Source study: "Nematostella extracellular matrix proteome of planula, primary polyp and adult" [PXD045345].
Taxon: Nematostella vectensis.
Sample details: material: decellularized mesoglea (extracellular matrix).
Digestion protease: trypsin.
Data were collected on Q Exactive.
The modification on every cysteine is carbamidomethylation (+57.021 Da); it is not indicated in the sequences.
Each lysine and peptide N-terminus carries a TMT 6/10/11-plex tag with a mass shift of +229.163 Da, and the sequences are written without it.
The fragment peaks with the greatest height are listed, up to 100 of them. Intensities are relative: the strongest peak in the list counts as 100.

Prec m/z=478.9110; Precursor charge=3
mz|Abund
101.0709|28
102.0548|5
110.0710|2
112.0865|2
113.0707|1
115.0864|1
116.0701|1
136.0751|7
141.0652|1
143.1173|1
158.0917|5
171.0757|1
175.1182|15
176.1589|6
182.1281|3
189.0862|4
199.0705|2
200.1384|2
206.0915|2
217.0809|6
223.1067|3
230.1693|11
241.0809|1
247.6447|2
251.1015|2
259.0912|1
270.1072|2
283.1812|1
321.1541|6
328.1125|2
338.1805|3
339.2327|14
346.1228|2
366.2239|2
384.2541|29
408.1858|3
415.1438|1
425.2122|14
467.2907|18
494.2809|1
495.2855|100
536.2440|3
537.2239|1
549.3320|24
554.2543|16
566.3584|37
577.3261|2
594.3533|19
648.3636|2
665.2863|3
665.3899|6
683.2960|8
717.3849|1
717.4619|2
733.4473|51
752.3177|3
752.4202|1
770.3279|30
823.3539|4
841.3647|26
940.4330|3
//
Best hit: HQVASEESYR
P(correct): 99%
PTMs: only the fixed ones
Calculated mass: 1433.7102 Da
Precursor error: +0.7 ppm
Cleavages seen: 8 of 9
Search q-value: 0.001
From protein: Spectrin beta chain (NEMVEDRAFT_v1g165235, A7S1C0)
Residues: 1275-1284
Species: Nematostella vectensis
Precursor neutral mass: 1433.711 Da
Matched peaks:
101.0709 immonium Q
102.0548 immonium E
110.0710 immonium H
112.0865 immonium R-NH3
136.0751 immonium Y
158.0917 y1-NH3
175.1182 y1
189.0862 int. SE-CO
199.0705 int. SE-H2O
217.0809 int. SE
223.1067 int. SY-CO
230.1693 tag ion
241.0809 int. EE-H2O
251.1015 int. SY
259.0912 int. EE
321.1541 y2-NH3
328.1125 int. SEE-H2O
338.1805 y2
339.2327 a1
346.1228 int. SEE
408.1858 y3-NH3
425.2122 y3
467.2907 a2
495.2855 b2
536.2440 y4-H2O
537.2239 y4-NH3
554.2543 y4
566.3584 a3
577.3261 b3-NH3
594.3533 b3
648.3636 b4-NH3
665.2863 y5-H2O
665.3899 b4
683.2960 y5
752.3177 y6-H2O
752.4202 b5
770.3279 y6
823.3539 y7-H2O
841.3647 y7
940.4330 y8